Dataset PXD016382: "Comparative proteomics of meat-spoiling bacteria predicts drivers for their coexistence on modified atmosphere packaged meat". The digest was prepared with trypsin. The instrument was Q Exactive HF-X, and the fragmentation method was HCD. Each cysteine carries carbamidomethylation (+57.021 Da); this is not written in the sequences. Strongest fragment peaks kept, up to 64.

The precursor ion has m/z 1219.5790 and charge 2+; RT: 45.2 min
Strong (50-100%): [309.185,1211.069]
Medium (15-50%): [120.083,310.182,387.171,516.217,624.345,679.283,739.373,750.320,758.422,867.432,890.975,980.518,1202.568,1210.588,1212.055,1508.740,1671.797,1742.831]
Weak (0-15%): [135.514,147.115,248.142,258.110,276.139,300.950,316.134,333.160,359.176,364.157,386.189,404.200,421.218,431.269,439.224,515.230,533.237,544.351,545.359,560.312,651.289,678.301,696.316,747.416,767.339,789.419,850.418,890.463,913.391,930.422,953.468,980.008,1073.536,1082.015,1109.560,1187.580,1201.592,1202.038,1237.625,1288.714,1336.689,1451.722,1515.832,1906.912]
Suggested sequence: QFGAEYAYGDVQEIQDGKEYK
Probability correct: 0.99
Mods: none; Chemical formula: C109H156N26O38; Calculated monoisotopic mass: 2437.1074 Da; Precursor error: +14.8 ppm; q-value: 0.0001; From protein: Thioredoxin reductase (trxB, A0A2R7ZY51); Location: 75-95; Organism: Carnobacterium divergens
Peak labels:
| m/z | ion |
|---|---|
| 147.12 | y1 +K |
| 310.18 | y2 +Y |
| 439.22 | y3 +E |
| 624.35 | y5 +GK |
| 739.37 | y6 +D |
| 867.43 | y7 +Q |
| 980.52 | y8 +I |
| 1109.56 | y9 +E |
| 1237.63 | y10 +Q |
| 1336.69 | y11 +V |
| 1451.72 | y12 +D |
| 1508.74 | y13 +G |
| 1671.80 | y14 +Y |
| 1742.83 | y15 +A |
| 953.47 | y16++ +Y |
| 1082.02 | y19++ +GAE |
| 276.14 | b2 +QF |
| 333.16 | b3 +G |
| 404.20 | b4 +A |
| 533.24 | b5 +E |
| 696.32 | b6 +Y |
| 767.34 | b7 +A |
| 930.42 | b8 +Y |
| 421.22 | y3-H2O |
| 850.42 | y7-NH3 |
| 316.13 | b3-NH3 |
| 386.19 | b4-H2O |
| 387.17 | b4-NH3 |
| 515.23 | b5-H2O |
| 516.22 | b5-NH3 |
| 678.30 | b6-H2O |
| 679.28 | b6-NH3 |
| 750.32 | b7-NH3 |
| 913.39 | b8-NH3 |
| 248.14 | a2 |
| 1210.59 | p-H2O++ |
| 1211.07 | p-NH3++ |
| 258.11 | int. QE |
| 364.16 | int. AEY |
| 120.08 | imm(F) |